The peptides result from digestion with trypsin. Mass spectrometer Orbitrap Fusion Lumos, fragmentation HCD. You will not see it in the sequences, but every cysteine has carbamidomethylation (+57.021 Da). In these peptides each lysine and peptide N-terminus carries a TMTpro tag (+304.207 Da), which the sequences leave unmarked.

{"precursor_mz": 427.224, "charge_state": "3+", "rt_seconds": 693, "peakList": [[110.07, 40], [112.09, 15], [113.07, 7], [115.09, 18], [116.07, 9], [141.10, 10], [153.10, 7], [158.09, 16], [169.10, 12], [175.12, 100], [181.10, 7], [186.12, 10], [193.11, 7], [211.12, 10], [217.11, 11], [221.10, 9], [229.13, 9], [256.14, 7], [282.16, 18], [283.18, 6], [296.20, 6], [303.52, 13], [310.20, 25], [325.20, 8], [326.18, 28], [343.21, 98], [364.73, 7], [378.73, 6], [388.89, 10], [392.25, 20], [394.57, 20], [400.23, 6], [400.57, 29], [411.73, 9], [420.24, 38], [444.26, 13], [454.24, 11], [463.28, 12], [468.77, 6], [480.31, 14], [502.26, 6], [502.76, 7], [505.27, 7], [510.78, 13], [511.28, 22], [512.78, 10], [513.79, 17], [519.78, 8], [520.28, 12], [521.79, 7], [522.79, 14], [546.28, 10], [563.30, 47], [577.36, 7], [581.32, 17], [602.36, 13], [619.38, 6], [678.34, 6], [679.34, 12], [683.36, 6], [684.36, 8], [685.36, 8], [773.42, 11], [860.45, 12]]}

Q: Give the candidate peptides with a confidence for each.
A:
  SARHT(+79.97)PAR | 99%

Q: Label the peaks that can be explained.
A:
* 175.12 = y1
* 343.21 = y3
* 392.25 = b1
* 463.28 = b2
* 619.38 = b3
* 310.20 = b3++
* 378.73 = b4++
* 158.09 = y1-NH3
* 229.13 = y2-NH3
* 325.20 = y3-H2O
* 326.18 = y3-NH3
* 563.30 = y5-H3PO4
* 282.16 = y5-H3PO4++
* 602.36 = b3-NH3
* 420.24 = b5-H3PO4++
* 468.77 = b6-H3PO4++
* 394.57 = p-H3PO4+++
* 141.10 = int(PA-CO)
* 169.10 = int(PA)
* 110.07 = imm H
* 112.09 = imm R-NH3

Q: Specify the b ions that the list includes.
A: b1, b2, b3 and b4.

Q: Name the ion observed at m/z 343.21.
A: m/z 343.21 is due to y3, that is, the last 3 residues (PAR), charge 1+.

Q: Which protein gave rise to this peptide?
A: Transformer-2 protein homolog beta (TRA2B, P62995), residues 29 to 36.